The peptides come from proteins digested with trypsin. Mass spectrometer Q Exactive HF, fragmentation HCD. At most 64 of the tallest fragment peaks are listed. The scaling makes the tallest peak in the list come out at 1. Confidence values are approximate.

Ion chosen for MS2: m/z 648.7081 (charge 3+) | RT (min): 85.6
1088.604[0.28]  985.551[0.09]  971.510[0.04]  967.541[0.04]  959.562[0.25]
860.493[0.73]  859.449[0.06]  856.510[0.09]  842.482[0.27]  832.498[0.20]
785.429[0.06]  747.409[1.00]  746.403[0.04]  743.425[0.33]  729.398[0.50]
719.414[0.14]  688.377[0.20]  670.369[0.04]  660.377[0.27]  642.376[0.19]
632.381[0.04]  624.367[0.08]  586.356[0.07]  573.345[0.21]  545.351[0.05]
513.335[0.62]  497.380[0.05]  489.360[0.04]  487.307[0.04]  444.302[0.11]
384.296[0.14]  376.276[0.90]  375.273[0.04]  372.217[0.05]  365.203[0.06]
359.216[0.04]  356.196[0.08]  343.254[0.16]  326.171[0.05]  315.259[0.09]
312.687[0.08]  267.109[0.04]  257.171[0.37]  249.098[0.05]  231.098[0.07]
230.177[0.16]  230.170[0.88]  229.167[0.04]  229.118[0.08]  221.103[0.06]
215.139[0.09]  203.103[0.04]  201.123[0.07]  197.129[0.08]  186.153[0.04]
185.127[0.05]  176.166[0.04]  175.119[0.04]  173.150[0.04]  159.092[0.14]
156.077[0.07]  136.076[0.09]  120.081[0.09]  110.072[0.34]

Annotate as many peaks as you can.
376.28 y1 +K[TMT6plex]
513.34 y2 +H
257.17 y2^2
642.38 y3 +E
743.43 y4 +T
372.22 y4^2
856.51 y5 +I
985.55 y6 +E
343.25 b1 +[TMT6plex]-I
444.30 b2 +T
573.35 b3 +E
660.38 b4 +S
747.41 b5 +S
860.49 b6 +L
959.56 b7 +V
1088.60 b8 +E
624.37 y3-H2O
312.69 y3-H2O^2
967.54 y6-H2O
729.40 b5-H2O
842.48 b6-H2O
315.26 a1
545.35 a3
632.38 a4
719.41 a5
832.50 a6
197.13 int(IT-H2O)
201.12 int(SL)
203.10 int(TE-CO)
215.14 int(IT)
229.12 int(VE)
231.10 int(TE)
249.10 int(EH-H2O)
267.11 int(EH)
110.07 immonium H
230.17 intact tag

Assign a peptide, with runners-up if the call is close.
[TMT6plex]-ITESSLVEITEHK[TMT6plex] - very strong

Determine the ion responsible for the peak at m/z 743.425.
The annotation at m/z 743.425 is y4, which stands for the last 4 residues (TEHK), charge 1+.

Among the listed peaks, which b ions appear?
b1, b2, b3, b4, b5, b6, b7 and b8.

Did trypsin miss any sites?
No missed cleavages.